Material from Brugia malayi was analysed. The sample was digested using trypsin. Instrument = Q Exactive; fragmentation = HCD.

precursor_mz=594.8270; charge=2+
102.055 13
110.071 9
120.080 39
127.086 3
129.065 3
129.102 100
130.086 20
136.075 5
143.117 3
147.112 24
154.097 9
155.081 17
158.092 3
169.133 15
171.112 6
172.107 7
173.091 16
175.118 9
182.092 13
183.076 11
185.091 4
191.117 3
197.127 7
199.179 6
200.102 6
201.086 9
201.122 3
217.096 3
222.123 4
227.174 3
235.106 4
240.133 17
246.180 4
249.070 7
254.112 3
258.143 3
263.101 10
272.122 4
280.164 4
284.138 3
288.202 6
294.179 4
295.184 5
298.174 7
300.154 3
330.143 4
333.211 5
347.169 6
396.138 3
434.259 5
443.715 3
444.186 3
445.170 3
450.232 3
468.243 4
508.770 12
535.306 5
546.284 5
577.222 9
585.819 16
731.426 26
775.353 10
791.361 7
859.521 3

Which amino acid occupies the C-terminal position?
Lysine, written K.

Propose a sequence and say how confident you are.
EAEKPVTTSVK - almost certain, 99%

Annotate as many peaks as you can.
a1 = 102.055; y1-H2O = 129.102; y1-NH3 = 130.086; y1 = 147.112; a2 = 173.091; b2-H2O = 183.076; b2 = 201.086; y2 = 246.180; internal-PVT-H2O = 280.164; internal-PVT = 298.174; y3 = 333.211; y4 = 434.259; y5 = 535.306; p-H2O^2 = 585.819; y7 = 731.426; y8 = 859.521